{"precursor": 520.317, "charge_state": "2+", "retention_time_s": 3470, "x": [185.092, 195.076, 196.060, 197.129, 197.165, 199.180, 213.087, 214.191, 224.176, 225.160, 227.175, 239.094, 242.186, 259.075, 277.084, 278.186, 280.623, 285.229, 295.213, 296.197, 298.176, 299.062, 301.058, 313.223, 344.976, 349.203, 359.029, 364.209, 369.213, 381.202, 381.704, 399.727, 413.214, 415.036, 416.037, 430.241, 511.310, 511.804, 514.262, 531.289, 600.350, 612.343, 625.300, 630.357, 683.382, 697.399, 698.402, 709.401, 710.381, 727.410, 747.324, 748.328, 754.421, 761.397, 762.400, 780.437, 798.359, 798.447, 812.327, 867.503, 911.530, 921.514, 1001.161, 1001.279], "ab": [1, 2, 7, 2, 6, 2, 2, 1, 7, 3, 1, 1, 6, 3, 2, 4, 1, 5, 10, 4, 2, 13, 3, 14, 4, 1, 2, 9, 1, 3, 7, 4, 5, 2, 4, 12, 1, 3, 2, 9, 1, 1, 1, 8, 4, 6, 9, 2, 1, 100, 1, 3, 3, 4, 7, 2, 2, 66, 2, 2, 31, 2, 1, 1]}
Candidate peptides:
  KLAPVTPGTR - 0.99
Modifications: none
Monoisotopic mass: 1038.6186 Da
Bond coverage: 6 of 9
From protein: Large ribosomal subunit protein uL2 (rplB, Q8KAH5)
Location: 5-14
Organism: Chlorobaculum tepidum
Observed mass: 1038.619 Da
Residues whose order the peaks leave open: P7-R10
Fragment annotation: 197.129 is int PV, 214.191 is a2, 224.176 is b2-H2O, 225.160 is b2-NH3, 242.186 is b2, 285.229 is a3, 295.213 is b3-H2O, 296.197 is b3-NH3, 298.176 is int PVT, 313.223 is b3, 364.209 is y7++, 369.213 is int APVT, 399.727 is y8++, 413.214 is y4-NH3, 430.241 is y4, 511.310 is p-H2O++, 511.804 is p-NH3++, 514.262 is y5-NH3, 531.289 is y5, 612.343 is y6-H2O, 630.357 is y6, 709.401 is y7-H2O, 710.381 is y7-NH3, 727.410 is y7, 780.437 is y8-H2O, 798.447 is y8, 911.530 is y9

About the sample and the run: Sample: Chlorobaculum tepidum TLS. Conditions of this sample: material: whole cell lysate; time: 20 hours post incubation. Enzymatic digestion was performed using trypsin. MS2 fragmentation method: HCD.